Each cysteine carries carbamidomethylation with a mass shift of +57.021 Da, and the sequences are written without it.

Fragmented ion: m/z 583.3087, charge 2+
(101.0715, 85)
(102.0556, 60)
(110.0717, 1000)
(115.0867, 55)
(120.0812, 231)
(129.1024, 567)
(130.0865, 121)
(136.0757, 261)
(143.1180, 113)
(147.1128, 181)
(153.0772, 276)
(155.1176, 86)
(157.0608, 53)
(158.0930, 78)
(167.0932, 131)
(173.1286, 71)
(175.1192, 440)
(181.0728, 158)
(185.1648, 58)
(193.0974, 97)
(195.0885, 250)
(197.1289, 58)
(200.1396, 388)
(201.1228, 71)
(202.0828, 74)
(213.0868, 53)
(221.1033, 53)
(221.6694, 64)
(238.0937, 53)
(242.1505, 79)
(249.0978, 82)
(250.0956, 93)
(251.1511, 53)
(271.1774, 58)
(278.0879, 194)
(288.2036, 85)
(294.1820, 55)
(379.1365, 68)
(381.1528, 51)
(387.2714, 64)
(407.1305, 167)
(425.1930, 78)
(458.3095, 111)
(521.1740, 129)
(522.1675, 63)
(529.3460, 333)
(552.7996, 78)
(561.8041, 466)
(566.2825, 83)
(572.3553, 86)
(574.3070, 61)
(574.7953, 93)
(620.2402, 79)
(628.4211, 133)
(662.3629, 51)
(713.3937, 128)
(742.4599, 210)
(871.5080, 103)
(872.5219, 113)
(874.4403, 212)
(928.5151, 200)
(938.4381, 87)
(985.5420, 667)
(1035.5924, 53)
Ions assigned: y1 +R 175.1192; y2 +L 288.2036; y3 +V 387.2714; y4 +A 458.3095; y5 +A 529.3460; y6 +V 628.4211; y7 +N 742.4599; y8 +E 871.5080; y9 +G 928.5151; y10 +G 985.5420; b1 +(+43.01)-H 181.0728; b2 +G 238.0937; y1-NH3 158.0930; y2-NH3 271.1774; b5-NH3 521.1740; b6-NH3 620.2402; a1 153.0772; prec-H2O++ 574.3070; prec-NH3++ 574.7953; internal-VAA 242.1505; Imm-E 102.0556; Imm-H 110.0717
Candidates, best first:
  (+43.01)-HGGENVAAVLR	near certain, 99%
Mods: carbamylation on the N-terminus
Monoisotopic mass: 1164.6000 Da
Precursor mass error: +2.5 ppm
Intensity explained: 45%
Protein match: 2-hydroxyacyl-CoA lyase 2 (ILVBL, A1L0T0)
Position in protein: 53-63
Precursor neutral mass: 1164.603 Da
Order not fixed by the main ion series: none

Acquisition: Taxonomy: Homo sapiens. Proteolysis: trypsin. MS/MS fragmentation: HCD.